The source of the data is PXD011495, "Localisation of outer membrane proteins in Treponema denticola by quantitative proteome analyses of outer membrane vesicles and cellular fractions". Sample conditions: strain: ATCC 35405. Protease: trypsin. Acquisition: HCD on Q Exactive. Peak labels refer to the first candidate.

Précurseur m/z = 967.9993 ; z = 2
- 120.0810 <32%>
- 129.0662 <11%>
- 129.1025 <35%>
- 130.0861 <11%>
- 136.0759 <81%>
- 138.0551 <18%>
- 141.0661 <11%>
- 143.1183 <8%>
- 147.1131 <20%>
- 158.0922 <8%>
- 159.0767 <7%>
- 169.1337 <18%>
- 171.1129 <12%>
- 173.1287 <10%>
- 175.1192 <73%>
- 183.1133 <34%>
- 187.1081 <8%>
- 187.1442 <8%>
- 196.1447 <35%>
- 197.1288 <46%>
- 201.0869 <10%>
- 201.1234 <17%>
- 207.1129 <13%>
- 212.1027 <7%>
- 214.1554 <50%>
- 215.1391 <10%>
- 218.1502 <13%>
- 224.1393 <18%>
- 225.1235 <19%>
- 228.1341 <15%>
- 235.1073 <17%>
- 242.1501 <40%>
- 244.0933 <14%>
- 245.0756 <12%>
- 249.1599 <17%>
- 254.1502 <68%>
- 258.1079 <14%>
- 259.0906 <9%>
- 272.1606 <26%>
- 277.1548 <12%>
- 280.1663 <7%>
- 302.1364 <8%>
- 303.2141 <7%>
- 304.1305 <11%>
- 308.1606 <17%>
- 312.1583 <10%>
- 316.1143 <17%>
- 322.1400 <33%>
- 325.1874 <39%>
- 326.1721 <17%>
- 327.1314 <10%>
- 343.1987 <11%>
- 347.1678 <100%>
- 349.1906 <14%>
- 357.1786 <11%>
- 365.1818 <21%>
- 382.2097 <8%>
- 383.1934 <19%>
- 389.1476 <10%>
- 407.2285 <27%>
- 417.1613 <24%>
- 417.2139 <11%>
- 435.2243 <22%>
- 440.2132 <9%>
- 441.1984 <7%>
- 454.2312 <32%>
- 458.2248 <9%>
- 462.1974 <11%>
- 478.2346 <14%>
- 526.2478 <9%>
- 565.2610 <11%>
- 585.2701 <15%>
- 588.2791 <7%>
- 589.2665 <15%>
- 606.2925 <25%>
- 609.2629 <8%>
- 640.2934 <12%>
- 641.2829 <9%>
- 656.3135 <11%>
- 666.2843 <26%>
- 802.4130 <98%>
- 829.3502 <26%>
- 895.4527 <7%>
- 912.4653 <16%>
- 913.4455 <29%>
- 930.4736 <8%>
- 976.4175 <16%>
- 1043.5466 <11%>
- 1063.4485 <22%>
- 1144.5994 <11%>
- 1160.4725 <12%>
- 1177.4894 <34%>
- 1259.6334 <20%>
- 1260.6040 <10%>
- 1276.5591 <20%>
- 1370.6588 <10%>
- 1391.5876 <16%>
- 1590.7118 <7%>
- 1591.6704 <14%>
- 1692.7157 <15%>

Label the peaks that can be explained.
y1-H2O 129.1025 | y1-NH3 130.0861 | imm Y 136.0759 | y1 147.1131 | a2 173.1287 | b2-H2O 183.1133 | b2 201.1234 | y2 218.1502 | b3-H2O 254.1502 | b3 272.1606 | internal SAY-H2O 304.1305 | internal SAY 322.1400 | internal QPV 325.1874 | internal TIQ 343.1987 | y3 349.1906 | internal LQD 357.1786 | internal QEM 389.1476 | a4 407.2285 | b4-H2O 417.2139 | b4 435.2243 | internal PVQE 454.2312 | internal LQDT 458.2248 | y4 478.2346 | internal PVQEM 585.2701 | y5-H2O 588.2791 | y5-NH3 589.2665 | y5 606.2925 | y7 802.4130 | y8-H2O 912.4653 | y8-NH3 913.4455 | y8 930.4736 | y10 1144.5994 | y11 1259.6334 | y12-NH3 1370.6588

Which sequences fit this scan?
LSAYLQDTIQPVQEMAK (99%)

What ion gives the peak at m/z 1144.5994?
At m/z 1144.5994 the ion is y10, which denotes the last 10 residues (TIQPVQEMAK), charge 1+.